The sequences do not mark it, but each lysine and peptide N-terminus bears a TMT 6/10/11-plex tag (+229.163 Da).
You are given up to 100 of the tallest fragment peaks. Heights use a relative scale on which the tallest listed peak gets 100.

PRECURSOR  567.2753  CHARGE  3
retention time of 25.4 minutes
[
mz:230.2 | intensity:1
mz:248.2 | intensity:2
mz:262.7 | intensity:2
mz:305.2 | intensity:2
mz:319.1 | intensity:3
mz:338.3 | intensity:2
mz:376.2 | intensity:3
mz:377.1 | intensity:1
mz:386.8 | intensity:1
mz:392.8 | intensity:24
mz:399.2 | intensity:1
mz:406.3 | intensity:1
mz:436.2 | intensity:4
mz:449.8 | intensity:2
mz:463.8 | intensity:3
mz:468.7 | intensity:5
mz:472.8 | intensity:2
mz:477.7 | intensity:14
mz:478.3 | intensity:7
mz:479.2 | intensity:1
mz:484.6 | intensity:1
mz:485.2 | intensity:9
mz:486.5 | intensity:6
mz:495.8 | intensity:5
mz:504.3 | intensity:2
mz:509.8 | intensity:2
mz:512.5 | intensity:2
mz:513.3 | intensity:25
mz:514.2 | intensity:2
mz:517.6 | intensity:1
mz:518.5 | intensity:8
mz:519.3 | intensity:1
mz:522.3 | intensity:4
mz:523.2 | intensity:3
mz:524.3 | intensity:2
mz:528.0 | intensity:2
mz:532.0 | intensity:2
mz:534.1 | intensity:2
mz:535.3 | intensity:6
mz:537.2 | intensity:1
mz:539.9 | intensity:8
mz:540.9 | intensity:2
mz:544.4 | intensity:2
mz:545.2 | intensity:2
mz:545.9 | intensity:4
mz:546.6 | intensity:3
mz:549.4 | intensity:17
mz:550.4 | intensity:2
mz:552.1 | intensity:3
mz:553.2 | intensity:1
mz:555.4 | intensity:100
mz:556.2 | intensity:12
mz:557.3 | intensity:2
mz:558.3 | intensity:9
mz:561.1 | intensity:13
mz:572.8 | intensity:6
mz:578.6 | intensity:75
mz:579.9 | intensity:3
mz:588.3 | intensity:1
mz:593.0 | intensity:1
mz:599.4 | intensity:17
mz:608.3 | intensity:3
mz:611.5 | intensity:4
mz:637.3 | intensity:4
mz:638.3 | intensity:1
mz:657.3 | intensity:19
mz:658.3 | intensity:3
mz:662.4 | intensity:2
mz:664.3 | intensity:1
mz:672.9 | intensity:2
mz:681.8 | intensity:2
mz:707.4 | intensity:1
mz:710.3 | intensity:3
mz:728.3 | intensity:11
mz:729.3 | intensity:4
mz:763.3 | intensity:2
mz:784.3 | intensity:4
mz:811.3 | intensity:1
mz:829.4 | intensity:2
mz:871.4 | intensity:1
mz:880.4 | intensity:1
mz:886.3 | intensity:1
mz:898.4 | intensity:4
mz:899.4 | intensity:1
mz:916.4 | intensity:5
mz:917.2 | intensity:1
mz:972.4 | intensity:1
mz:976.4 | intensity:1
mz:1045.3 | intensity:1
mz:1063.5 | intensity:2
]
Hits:
  MM(diox)LM(ox)STATAFYR: toss-up, 60%
  M(diox)MLM(ox)STATAFYR: long shot, 30%
The fragments leave the site open.
Source protein: Microsomal glutathione S-transferase 1 (MGST1, P10620); Residues: 27-38; Species: Homo sapiens; Observed mass: 1698.804 Da
What each peak is for the first candidate: 485.2 = y3; 556.2 = y4; 657.3 = y5; 728.3 = y6; 916.4 = y8; 637.3 = b3; 784.3 = b4; 392.8 = b4^2+; 522.3 = b7^2+; 572.8 = b8^2+; 608.3 = b9^2+; 681.8 = b10^2+; 710.3 = y6-18; 898.4 = y8-18; 477.7 = b6-18^2+; 513.3 = b7-18^2+; 599.4 = b9-18^2+; 557.3 = y4 M+1; 638.3 = b3 M+1; 658.3 = y5 M+1; 729.3 = y6 M+1; 899.4 = y8-18 M+1; 917.2 = y8 M+1

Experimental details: The material is from Homo sapiens. The study examines which biological processes MYDGF regulates in lung cells, following its identification as a candidate regulator in EGFR wild-type lung adenocarcinoma. Cells from a normal lung fibroblast line, an EGFR wild-type and an EGFR-mutant adenocarcinoma line were treated with control or MYDGF siRNA and compared by TMT 6-plex proteomics. All six runs are strong cation exchange fractions of one pooled TMT mix. The proteins were cleaved with trypsin. The instrument was Orbitrap Fusion Lumos, and the fragmentation method was CID. Fragments were measured at unit resolution, so match them within 0.5 m/z.